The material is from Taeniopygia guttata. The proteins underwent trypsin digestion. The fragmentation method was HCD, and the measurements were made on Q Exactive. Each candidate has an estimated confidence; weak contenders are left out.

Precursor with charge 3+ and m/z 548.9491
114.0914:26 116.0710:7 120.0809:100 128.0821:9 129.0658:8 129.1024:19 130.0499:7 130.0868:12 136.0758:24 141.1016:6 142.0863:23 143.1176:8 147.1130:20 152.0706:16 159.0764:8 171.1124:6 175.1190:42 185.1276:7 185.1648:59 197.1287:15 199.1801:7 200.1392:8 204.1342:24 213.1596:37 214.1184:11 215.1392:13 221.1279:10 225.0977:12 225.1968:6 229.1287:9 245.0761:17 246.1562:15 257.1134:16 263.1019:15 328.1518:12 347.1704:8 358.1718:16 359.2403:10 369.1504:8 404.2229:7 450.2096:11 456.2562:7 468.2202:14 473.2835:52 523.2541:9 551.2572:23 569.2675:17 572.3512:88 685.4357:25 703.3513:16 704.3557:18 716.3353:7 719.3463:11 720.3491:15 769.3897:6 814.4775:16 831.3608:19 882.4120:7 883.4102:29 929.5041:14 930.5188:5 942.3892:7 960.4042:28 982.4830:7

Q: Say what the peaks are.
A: 175.1190: y1 +R | 246.1562: y2 +A | 359.2403: y3 +I | 473.2835: y4 +N | 572.3512: y5 +V | 685.4357: y6 +I | 814.4775: y7 +E | 929.5041: y8 +D | 225.0977: b2 +HS | 369.1504: b4 +GS | 468.2202: b5 +V | 569.2675: b6 +T | 716.3353: b7 +F | 831.3608: b8 +D | 960.4042: b9 +E | 229.1287: y2-NH3 | 456.2562: y4-NH3 | 450.2096: b5-H2O | 551.2572: b6-H2O | 942.3892: b9-H2O | 185.1276: internal-IA | 185.1648: internal-IV-CO | 213.1596: internal-IV | 214.1184: internal-VN | 245.0761: internal-DE | 263.1019: internal-FD | 120.0809: immonium F

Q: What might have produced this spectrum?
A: HSGSVTFDEIVNIAR (high, 99%)

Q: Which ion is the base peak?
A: m/z 120.0809: immonium F, the immonium ion of phenylalanine.

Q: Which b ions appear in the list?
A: b2, b4, b5, b6, b7, b8 and b9.

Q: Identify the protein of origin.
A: Large ribosomal subunit protein uL11 (RPL12, H0YWU1), residues 100 to 114.

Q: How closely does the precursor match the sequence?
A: Using the theoretical m/z of 548.9495, one obtains an error of -0.8 ppm.